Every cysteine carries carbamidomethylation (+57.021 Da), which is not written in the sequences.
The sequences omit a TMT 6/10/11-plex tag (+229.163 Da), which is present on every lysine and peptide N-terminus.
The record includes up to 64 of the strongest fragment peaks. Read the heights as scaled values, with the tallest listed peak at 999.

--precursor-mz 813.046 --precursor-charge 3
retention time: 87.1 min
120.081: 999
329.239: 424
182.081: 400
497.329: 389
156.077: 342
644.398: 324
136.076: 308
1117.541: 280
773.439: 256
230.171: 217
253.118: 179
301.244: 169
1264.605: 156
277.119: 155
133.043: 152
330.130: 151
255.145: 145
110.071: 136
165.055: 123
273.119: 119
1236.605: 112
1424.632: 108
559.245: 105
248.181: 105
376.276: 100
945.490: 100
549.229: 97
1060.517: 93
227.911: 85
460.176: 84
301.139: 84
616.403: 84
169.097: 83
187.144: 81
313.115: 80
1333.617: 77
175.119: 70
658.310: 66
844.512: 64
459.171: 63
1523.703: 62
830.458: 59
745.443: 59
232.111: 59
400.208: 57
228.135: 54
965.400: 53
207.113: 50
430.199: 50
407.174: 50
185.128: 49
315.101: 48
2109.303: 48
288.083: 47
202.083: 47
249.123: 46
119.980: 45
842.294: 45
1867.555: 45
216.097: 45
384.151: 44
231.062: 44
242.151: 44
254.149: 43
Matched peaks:
imm F: 120.081
imm C(cam): 133.043
imm Y: 136.076
PA internal: 169.097
y(1): 182.081
AI internal: 185.128
SN internal: 202.083
tag ion: 230.171
DD internal: 231.062
FE-28 internal: 249.123
y(2): 253.118
SNA internal: 273.119
FE internal: 277.119
GDD internal: 288.083
a(1): 301.244
b(1): 329.239
FCV internal: 407.174
b(3): 497.329
a(4): 616.403
b(4): 644.398
a(5): 745.443
b(5): 773.439
b(6): 830.458
b(7): 945.490
b(8): 1060.517
b(9): 1117.541
a(10): 1236.605
b(10): 1264.605
b(11): 1424.632
b(12): 1523.703
What it could be:
1. VPAFEGDDGFCVFESNAIAY	99%
Modifications: only the fixed ones
Calculated mass: 2436.1147 Da
Backbone bonds with an ion: 13 of 19
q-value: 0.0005
From protein: Elongation factor 1-gamma (EEF1G, P26641)
Organism: Homo sapiens
Residues the ladder does not order: P2-A3, F13-I18

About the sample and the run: The sample is from Homo sapiens. Experimental condition: strain: HEK293; material: cell lysate; treatment: anti-myc co-immunoprecipitation (PMP22 bait); extract: anti-myc immunoprecipitate; method: TMT 6-plex, MudPIT LC-MS/MS. Digestion enzyme: trypsin. Spectra were acquired by HCD fragmentation.